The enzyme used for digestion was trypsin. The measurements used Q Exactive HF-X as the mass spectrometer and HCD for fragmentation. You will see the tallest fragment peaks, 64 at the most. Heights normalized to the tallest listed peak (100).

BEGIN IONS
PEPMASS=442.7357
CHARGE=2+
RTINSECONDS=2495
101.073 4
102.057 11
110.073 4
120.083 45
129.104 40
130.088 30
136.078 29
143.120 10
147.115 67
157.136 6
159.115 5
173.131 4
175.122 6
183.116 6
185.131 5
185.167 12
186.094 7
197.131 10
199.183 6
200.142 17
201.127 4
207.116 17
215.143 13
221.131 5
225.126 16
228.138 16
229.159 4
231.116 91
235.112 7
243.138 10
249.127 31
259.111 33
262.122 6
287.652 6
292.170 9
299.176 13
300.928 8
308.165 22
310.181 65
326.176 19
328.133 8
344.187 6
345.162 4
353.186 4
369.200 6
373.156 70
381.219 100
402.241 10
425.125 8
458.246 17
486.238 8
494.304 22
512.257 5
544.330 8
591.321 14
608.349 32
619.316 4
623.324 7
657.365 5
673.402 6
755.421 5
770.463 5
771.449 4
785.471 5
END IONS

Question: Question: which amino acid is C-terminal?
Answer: The residue is lysine (K).

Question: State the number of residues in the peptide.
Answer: It has 7 residues.

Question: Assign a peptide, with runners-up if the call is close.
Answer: EFNIAYK
Chance of being right: 0.99

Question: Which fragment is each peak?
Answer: 102.057 a1+, 120.083 imm F, 129.104 y1-H2O+, 130.088 y1-NH3+, 136.078 imm Y, 147.115 y1+, 157.136 int(IA-CO), 185.131 int(IA), 200.142 int(NI-CO), 207.116 int(AY-CO), 228.138 int(NI), 235.112 int(AY), 249.127 a2+, 259.111 b2-H2O+, 262.122 int(FN), 292.170 y2-H2O+, 299.176 int(NIA), 310.181 y2+, 373.156 b3-H2O+, 381.219 y3+, 486.238 b4-H2O+, 494.304 y4+, 591.321 y5-NH3+, 608.349 y5+, 755.421 y6+